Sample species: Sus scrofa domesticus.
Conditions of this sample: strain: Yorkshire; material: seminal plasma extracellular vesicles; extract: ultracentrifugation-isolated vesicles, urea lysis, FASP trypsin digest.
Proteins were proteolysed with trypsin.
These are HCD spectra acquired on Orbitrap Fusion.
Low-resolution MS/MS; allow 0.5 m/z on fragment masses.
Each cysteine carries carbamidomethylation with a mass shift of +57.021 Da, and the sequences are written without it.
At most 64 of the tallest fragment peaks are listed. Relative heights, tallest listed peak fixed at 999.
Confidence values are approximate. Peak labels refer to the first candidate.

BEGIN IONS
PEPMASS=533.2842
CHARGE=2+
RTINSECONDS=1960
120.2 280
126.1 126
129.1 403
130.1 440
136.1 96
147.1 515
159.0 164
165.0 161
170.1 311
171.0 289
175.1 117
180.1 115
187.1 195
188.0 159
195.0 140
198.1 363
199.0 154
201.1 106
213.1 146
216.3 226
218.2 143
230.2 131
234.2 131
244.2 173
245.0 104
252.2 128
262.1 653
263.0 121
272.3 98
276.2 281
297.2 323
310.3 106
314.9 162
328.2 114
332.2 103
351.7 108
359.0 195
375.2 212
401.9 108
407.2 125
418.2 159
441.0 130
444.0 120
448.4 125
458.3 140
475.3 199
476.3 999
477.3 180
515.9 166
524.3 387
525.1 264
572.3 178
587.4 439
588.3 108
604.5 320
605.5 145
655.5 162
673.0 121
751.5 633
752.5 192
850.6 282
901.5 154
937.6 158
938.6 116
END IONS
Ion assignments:
m/z 147.1: y1
m/z 262.1: y2
m/z 375.2: y3
m/z 476.3: y4
m/z 604.5: y5
m/z 751.5: y6
m/z 850.6: y7
m/z 937.6: y8
m/z 216.3: b2
m/z 129.1: y1-H2O
m/z 244.2: y2-H2O
m/z 458.3: y4-H2O
m/z 198.1: b2-H2O
m/z 297.2: b3-H2O
m/z 572.3: b5-H2O
m/z 901.5: b8-H2O
m/z 524.3: p-H2O^2
m/z 120.2: imm F
m/z 477.3: y4 M+1
m/z 605.5: y5 M+1
m/z 752.5: y6 M+1
m/z 938.6: y8 M+1
Ranked matches:
1. QSVFQTLN[Deamidated]K - near certain, 99%
Modified residues: deamidation on N8; Elemental formula: C47H76N12O16; Precursor mass error: +3.4 ppm; Intensity explained: 51%; Cleavages seen: 8 of 8; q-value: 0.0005; Measured neutral mass: 1064.554 Da; Order not fixed by the main ion series: none